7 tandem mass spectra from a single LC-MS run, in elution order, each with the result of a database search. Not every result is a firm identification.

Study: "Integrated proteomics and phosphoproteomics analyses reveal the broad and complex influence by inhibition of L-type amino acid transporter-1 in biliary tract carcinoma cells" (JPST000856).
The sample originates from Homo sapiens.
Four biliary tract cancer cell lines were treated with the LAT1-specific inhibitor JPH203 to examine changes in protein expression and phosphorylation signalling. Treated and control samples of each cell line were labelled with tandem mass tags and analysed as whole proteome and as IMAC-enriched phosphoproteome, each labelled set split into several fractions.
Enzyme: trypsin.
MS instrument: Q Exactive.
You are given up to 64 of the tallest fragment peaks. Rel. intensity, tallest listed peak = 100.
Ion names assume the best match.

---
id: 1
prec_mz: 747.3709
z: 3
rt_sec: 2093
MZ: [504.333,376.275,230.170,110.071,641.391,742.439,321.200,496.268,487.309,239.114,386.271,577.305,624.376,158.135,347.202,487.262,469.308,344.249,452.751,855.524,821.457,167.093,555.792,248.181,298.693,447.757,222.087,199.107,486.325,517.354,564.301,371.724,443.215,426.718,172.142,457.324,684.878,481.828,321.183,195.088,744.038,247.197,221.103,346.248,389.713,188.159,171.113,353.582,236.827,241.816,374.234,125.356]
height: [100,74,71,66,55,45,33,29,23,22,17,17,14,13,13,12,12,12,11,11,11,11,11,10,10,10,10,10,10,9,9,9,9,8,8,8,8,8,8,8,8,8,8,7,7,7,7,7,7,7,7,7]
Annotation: 110.071 -> imm. H; 171.113 -> internal PT-CO; 199.107 -> internal PT; 221.103 -> internal TH-H2O; 230.170 -> whole tag; 239.114 -> internal TH; 321.200 -> y3^2; 347.202 -> b4-H3PO4^2; 371.724 -> y4^2; 376.275 -> y1; 386.271 -> b1; 469.308 -> b2-H2O; 486.325 -> y2-H2O; 487.309 -> y2-NH3; 504.333 -> y2; 624.376 -> b3; 641.391 -> y3; 742.439 -> y4; 821.457 -> b6-H3PO4; 855.524 -> y5
Putative IDs:
1. (tmt)-RTHS(ph)AGTS(ph)PTITHQK(tmt) | long shot, 30%
2. (tmt)-RTHS(ph)AGT(ph)SPTITHQK(tmt) | long shot, 25%
3. (tmt)-RT(ph)HSAGTS(ph)PTITHQK(tmt) | long shot, 10%
4. (tmt)-RTHS(ph)AGTSPT(ph)ITHQK(tmt) | long shot, 10%
Neutral mass: 2239.091 Da

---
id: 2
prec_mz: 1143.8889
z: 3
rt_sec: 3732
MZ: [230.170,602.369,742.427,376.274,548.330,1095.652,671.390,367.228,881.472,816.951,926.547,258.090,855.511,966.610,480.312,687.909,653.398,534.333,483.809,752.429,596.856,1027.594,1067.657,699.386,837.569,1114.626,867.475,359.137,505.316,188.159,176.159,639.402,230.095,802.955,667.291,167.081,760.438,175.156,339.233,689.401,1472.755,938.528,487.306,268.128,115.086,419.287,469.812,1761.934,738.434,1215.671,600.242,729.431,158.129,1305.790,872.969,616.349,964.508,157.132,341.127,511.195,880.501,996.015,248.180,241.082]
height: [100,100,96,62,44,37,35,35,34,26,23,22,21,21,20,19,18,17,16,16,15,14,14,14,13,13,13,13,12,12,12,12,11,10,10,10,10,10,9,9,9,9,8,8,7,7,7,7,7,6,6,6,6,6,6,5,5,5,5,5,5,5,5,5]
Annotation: 230.095 -> internal PC(cam)-CO; 230.170 -> whole tag; 258.090 -> internal PC(cam); 339.233 -> a1; 341.127 -> internal PC(cam)T-H2O; 359.137 -> internal PC(cam)T; 367.228 -> b1; 376.274 -> y1; 419.287 -> b3^2; 480.312 -> b2; 483.809 -> b4^2; 487.306 -> y2-H2O; 505.316 -> y2; 548.330 -> b5^2; 596.856 -> b6^2; 602.369 -> y3; 616.349 -> internal K(tmt)EE; 653.398 -> b7^2; 671.390 -> y4-H3PO4; 687.909 -> b8-H3PO4^2; 729.431 -> internal IK(tmt)EE; 742.427 -> y5-H3PO4; 752.429 -> b9-H3PO4^2; 816.951 -> b10-H3PO4^2; 837.569 -> b3; 855.511 -> y6-H3PO4; 881.472 -> b11-H3PO4^2; 926.547 -> y7-H3PO4; 966.610 -> b4; 1027.594 -> y8-H3PO4; 1067.657 -> a5; 1095.652 -> b5; 1114.626 -> y9-H3PO4; 1215.671 -> y10-H3PO4; 1305.790 -> b7; 1472.755 -> y12-H3PO4; 1761.934 -> b11-H3PO4
Putative IDs:
1. (tmt)-HIK(tmt)EEPLS(ph)EEEPC(cam)TSTAIAS(ph)PEK(tmt) | near certain, 99%
Formula: C133[13C]12H238N31[15N]3O54P2S
Protein's organism: Homo sapiens
Neutral mass: 3428.645 Da
Order taken from the database: S8-S20

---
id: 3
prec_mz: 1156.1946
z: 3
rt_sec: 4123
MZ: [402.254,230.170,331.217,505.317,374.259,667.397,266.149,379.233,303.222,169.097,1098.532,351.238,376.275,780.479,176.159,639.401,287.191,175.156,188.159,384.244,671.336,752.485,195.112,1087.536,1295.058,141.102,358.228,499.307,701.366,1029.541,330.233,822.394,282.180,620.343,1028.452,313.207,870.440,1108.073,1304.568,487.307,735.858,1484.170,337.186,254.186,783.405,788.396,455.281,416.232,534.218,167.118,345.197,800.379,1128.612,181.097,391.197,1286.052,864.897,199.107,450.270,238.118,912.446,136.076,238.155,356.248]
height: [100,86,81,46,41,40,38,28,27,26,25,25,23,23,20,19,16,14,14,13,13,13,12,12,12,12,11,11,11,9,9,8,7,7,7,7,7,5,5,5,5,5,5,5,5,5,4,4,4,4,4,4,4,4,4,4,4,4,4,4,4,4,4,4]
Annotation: 136.076 -> imm. Y; 141.102 -> internal AP-CO; 167.118 -> internal PP-CO; 169.097 -> internal AP; 181.097 -> internal PT-H2O; 195.112 -> internal PP; 199.107 -> internal PT; 230.170 -> whole tag; 266.149 -> internal APP; 282.180 -> internal PAL; 303.222 -> a1; 331.217 -> b1; 337.186 -> internal APPA; 374.259 -> a2; 376.275 -> y1; 379.233 -> internal PPAL; 384.244 -> b2-H2O; 402.254 -> b2; 487.307 -> y2-H2O; 499.307 -> b3; 505.317 -> y2; 534.218 -> internal PTGYD; 620.343 -> y3; 639.401 -> a5; 667.397 -> b5; 671.336 -> y9^2; 735.858 -> y10^2; 752.485 -> a6; 780.479 -> b6; 783.405 -> y4; 800.379 -> y11^2; 864.897 -> y12^2; 870.440 -> y5; 1028.452 -> y15-H3PO4^2; 1098.532 -> y7; 1295.058 -> y20-H3PO4^2; 1484.170 -> y24-H3PO4^2
Putative IDs:
1. (tmt)-TAPPALPTGYDS(ph)EEEEESRPMSYDEK(tmt) | likely, 70%
2. (tmt)-TAPPALPT(ph)GYDSEEEEESRPMSYDEK(tmt) | long shot, 25%
Protein's organism: Homo sapiens
Neutral mass: 3465.562 Da

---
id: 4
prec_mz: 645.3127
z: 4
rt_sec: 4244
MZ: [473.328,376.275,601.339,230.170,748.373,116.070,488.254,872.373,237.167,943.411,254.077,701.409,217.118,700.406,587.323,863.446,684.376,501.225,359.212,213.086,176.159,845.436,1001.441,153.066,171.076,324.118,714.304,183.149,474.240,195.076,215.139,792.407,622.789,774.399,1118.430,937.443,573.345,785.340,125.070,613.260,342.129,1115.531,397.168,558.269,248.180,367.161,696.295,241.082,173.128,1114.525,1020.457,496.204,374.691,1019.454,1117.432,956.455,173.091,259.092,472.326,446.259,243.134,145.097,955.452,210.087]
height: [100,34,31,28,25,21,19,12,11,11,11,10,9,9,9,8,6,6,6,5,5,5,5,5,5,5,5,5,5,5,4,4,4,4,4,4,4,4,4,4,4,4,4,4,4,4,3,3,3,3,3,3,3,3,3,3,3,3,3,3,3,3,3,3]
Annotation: 145.097 -> internal TA-CO; 173.091 -> internal TA; 215.139 -> internal EL-CO; 230.170 -> whole tag; 237.167 -> y2^2; 241.082 -> internal EE-H2O; 243.134 -> internal EL; 259.092 -> internal EE; 359.212 -> b1; 376.275 -> y1; 473.328 -> y2; 488.254 -> b2; 573.345 -> a3; 601.339 -> b3; 684.376 -> b4-CH4SO; 748.373 -> b4; 1019.454 -> b7-H3PO4; 1020.457 -> b7-H3PO4+i; 1117.432 -> b7; 1118.430 -> b7+i
Putative IDs:
1. (tmt)-EELM(ox)S(ph)SDLEETAGSTSIPK(tmt) | long shot, 35%
2. (tmt)-EELM(ox)SS(ph)DLEETAGSTSIPK(tmt) | long shot, 35%
3. (tmt)-EELM(ox)SSDLEETAGST(ph)SIPK(tmt) | long shot, 5%
4. (tmt)-EELM(ox)SSDLEETAGS(ph)TSIPK(tmt) | long shot, 5%
Neutral mass: 2577.222 Da

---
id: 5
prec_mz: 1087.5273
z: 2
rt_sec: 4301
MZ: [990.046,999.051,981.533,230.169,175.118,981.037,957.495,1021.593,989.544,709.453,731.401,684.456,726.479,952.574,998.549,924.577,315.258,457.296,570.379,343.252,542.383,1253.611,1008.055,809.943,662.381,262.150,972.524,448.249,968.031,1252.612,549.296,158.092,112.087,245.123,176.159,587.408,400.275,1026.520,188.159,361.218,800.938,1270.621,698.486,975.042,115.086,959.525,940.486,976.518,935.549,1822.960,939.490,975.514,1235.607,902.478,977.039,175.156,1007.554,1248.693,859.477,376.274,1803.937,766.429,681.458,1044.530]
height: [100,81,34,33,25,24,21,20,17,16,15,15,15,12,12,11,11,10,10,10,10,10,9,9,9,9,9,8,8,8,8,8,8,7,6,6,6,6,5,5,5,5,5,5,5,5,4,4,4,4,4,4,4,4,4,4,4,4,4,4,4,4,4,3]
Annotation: 112.087 -> imm. R-NH3; 158.092 -> y1-NH3; 175.118 -> y1; 230.169 -> whole tag; 245.123 -> y2-NH3; 262.150 -> y2; 315.258 -> a1; 343.252 -> b1; 361.218 -> y3; 400.275 -> b2; 448.249 -> y4; 457.296 -> b3; 542.383 -> a4; 549.296 -> y5; 570.379 -> b4; 662.381 -> y6; 698.486 -> a5; 709.453 -> b5-NH3; 726.479 -> b5; 731.401 -> y7-H3PO4; 924.577 -> a7; 935.549 -> b7-NH3; 952.574 -> b7; 957.495 -> y9-H3PO4; 1021.593 -> b8-H3PO4
Putative IDs:
1. (tmt)-LGGLRPES(ph)PES(ph)LTSVSR | near certain, 99%
Formula: C83[13C]4H151N24[15N]O35P2
Protein's organism: Homo sapiens
Neutral mass: 2173.040 Da
Order taken from the database: P6-E7, S8-S11

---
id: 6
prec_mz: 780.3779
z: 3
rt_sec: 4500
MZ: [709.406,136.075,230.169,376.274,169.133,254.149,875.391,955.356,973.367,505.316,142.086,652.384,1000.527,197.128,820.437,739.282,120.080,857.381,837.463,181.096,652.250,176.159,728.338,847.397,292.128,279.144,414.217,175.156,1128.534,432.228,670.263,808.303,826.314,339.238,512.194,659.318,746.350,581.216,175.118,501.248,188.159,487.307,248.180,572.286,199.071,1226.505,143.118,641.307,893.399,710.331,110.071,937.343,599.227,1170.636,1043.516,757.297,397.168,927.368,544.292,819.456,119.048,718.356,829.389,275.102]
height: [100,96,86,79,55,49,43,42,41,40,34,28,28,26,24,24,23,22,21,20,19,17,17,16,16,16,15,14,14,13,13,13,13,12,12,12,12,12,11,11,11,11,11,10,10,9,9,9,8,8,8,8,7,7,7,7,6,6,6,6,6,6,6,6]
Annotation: 120.080 -> imm. F; 136.075 -> imm. Y; 169.133 -> internal PV-CO; 197.128 -> internal PV; 230.169 -> whole tag; 254.149 -> internal PVG; 292.128 -> internal YQ; 376.274 -> y1; 397.168 -> b1; 414.217 -> b2-H3PO4; 487.307 -> y2-H2O; 501.248 -> b3-H3PO4; 505.316 -> y2; 512.194 -> b2; 572.286 -> b4-H3PO4; 581.216 -> b3-H2O; 599.227 -> b3; 652.250 -> b4-H2O; 652.384 -> y3; 659.318 -> b5-H3PO4; 670.263 -> b4; 709.406 -> y4; 739.282 -> b5-H2O; 746.350 -> b6-H3PO4; 757.297 -> b5; 819.456 -> y5-H2O; 820.437 -> y5-NH3; 826.314 -> b6-H2O; 837.463 -> y5; 875.391 -> b7-H3PO4; 955.356 -> b7-H2O; 973.367 -> b7; 1000.527 -> y6; 1128.534 -> b10-H3PO4; 1170.636 -> y8; 1226.505 -> b10
Putative IDs:
1. (tmt)-S(ph)DSASSEPVGIYQGFEK(tmt) | near certain, 98%
Formula: C94[13C]8H158N21[15N]2O37P
Protein's organism: Homo sapiens
Neutral mass: 2338.112 Da
Order taken from the database: S6-E7, P8-V9

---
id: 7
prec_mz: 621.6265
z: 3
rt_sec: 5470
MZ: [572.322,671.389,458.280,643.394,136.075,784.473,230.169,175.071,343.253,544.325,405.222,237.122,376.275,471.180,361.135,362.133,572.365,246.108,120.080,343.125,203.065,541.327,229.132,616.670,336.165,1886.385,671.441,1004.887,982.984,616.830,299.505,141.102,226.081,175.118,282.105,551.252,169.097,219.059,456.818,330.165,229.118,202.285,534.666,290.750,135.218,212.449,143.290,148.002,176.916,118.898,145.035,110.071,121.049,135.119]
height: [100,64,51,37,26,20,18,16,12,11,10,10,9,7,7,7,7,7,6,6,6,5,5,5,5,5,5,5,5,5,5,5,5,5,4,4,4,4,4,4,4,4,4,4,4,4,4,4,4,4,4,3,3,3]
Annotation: 136.075 -> imm. Y; 175.071 -> y2-H3PO4; 229.118 -> internal LD; 230.169 -> whole tag; 246.108 -> y3-H3PO4; 330.165 -> internal LDT; 343.253 -> b1; 361.135 -> y4-H3PO4; 458.280 -> b2; 544.325 -> a3; 572.322 -> b3; 643.394 -> a4; 671.389 -> b4; 784.473 -> b5
Putative IDs:
1. (tmt)-LDNVLLDTYQDAS(ph)S | toss-up, 45%
2. (tmt)-LDNVLLDTYQDASS(ph) | toss-up, 40%
3. (tmt)-LDNVLLDT(ph)YQDASS | long shot, 10%
Protein's organism: Homo sapiens
Neutral mass: 1861.858 Da